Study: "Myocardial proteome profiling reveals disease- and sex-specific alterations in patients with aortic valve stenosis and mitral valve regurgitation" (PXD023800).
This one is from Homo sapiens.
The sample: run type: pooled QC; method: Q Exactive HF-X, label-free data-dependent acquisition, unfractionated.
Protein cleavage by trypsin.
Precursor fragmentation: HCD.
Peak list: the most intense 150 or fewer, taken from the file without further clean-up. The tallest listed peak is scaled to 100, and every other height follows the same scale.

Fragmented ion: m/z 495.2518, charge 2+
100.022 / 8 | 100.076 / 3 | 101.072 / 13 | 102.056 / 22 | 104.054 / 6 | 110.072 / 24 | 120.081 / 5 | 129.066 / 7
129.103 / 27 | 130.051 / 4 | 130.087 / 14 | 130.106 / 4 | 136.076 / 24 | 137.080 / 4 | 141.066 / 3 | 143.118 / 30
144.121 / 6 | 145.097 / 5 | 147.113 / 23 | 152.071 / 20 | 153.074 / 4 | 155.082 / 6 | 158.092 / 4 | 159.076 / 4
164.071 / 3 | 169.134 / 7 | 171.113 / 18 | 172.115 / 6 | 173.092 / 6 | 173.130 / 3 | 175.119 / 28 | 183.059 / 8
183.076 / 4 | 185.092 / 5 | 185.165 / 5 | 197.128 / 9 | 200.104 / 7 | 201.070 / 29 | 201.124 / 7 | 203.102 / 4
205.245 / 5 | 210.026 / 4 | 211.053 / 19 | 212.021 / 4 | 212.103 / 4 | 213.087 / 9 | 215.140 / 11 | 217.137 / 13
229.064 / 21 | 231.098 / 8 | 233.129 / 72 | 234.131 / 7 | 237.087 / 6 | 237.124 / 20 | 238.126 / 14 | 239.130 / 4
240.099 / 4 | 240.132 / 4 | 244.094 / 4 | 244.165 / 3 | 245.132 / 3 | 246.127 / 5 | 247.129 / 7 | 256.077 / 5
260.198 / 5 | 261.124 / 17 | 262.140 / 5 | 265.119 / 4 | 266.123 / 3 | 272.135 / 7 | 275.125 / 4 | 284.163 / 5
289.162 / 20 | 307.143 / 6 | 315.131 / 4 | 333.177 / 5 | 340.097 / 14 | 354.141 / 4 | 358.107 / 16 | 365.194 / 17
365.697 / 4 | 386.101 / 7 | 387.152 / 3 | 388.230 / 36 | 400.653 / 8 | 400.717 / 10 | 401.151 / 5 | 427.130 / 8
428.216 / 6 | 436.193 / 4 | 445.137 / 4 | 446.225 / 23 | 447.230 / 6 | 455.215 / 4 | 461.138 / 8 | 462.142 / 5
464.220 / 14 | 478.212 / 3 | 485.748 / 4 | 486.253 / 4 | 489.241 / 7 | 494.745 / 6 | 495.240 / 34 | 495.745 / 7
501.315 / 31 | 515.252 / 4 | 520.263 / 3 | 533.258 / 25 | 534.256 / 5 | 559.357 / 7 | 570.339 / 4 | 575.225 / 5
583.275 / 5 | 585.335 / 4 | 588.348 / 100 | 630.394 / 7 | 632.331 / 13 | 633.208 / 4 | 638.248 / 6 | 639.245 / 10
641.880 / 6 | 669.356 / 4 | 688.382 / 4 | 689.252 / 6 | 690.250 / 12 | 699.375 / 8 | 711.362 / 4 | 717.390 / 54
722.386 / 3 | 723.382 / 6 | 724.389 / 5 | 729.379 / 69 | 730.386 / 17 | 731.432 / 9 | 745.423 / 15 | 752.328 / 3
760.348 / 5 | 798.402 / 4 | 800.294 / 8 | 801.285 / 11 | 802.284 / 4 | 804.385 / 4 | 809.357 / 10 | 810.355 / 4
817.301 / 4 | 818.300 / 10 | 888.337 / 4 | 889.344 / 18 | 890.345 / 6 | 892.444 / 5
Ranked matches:
- PYPVSPSDK, 0.99
Formula: C45H68N10O15 | Calculated monoisotopic mass: 988.4866 Da | Error: +2.5 ppm | Bond coverage: 7 of 8 | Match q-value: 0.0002 | Protein's organism: Homo sapiens | Residues the ladder does not order: P6-S7
Explained peaks:
- y1+, 147.113
- y2+, 262.140
- y4+, 446.225
- y5+, 533.258
- y6+, 632.331
- y7+, 729.379
- y7++, 365.194
- y8+, 892.444
- b2+, 261.124
- y1-H2O+, 129.103
- y1-NH3+, 130.087
- y4-H2O+, 428.216
- y5-H2O+, 515.252
- y7-H2O+, 711.362
- a2+, 233.129
- internal PVS, 284.163
- internal SPSD, 387.152
- internal PVSPSD, 583.275
- imm Y, 136.076
- y1-H2O+ iso1, 130.106
- imm Y iso1, 137.080
- a2+ iso1, 234.131
- y7++ iso1, 365.697
- y4+ iso1, 447.230
- y5+ iso1, 534.256
- y7+ iso1, 730.386